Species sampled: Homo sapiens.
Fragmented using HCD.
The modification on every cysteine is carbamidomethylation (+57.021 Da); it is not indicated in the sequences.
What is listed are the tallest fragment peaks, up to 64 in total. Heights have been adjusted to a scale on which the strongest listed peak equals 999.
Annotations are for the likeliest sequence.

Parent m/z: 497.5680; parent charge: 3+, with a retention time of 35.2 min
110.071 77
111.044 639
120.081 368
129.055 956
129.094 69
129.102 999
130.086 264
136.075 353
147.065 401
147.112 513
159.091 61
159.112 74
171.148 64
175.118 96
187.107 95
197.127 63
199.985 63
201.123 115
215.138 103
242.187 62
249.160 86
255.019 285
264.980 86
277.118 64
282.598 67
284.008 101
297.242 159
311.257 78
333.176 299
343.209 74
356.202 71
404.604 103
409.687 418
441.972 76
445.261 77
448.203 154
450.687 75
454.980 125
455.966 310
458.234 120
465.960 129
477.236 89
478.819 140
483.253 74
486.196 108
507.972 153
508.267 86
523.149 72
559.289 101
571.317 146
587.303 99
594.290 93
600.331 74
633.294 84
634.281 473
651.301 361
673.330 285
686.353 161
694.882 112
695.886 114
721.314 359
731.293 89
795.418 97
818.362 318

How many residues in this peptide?
The peptide has 13 residues.

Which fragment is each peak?
147.11: y1, 333.18: y3, 448.20: y4, 634.28: y5, 721.31: y6, 818.36: y7, 409.69: y7(2+), 242.19: b2, 559.29: b5, 673.33: b6, 129.10: y1-H2O, 130.09: y1-NH3, 356.20: b3-NH3, 486.20: int. PSWD, 159.09: imm(W)

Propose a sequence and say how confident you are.
KIMADNPSWDGEK (99%)